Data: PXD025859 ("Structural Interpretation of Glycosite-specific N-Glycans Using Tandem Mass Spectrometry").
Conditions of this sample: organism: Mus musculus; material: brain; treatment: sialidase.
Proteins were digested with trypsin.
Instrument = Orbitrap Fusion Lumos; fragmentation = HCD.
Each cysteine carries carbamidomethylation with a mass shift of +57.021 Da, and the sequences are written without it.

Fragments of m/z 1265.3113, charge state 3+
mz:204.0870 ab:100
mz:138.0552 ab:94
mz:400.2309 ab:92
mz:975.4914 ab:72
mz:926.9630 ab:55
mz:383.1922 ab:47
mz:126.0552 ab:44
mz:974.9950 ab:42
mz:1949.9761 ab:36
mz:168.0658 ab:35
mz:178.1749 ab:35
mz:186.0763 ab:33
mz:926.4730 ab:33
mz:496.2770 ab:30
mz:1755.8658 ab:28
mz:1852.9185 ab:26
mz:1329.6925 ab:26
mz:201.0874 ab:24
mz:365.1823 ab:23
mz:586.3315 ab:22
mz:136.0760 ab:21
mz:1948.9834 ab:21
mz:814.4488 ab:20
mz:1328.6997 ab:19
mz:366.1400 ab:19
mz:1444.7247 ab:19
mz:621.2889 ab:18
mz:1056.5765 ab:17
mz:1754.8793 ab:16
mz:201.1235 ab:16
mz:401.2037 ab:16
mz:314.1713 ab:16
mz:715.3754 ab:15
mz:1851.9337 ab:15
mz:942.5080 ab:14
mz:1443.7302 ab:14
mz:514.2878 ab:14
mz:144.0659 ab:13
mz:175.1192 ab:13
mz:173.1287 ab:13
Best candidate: EALSIIGDINTTTVSTPMPPPVDDSWLQVQ(+0.98)SVPAGR as its M+1 isotope
Estimated probability: 0.90
Modifications: deamidation on Q30; Molecular formula: C166H266N42O57S; Calculated mass: 3791.8928 Da; Cleavages seen: 16 of 35; Residues the ladder does not order: E1-A2, I6-T13, V14-M18, P21-D23, S25-L27, S31-V32, P33-G35
Peaks accounted for: [(175.1192, "y1"), (400.2309, "y4"), (586.3315, "y6"), (715.3754, "y7"), (814.4488, "y8"), (942.5080, "y9"), (1328.6997, "y12"), (1443.7302, "y13"), (1754.8793, "y16"), (1851.9337, "y17"), (926.4730, "y17²⁺"), (1948.9834, "y18"), (974.9950, "y18²⁺"), (201.0874, "b2"), (314.1713, "b3"), (401.2037, "b4"), (514.2878, "b5"), (1329.6925, "b13"), (383.1922, "b4-H2O"), (496.2770, "b5-H2O"), (173.1287, "int. LS-CO"), (201.1235, "int. LS"), (621.2889, "int. PPPVDD"), (975.4914, "y18²⁺+i"), (1444.7247, "y13+i"), (1949.9761, "y18+i")]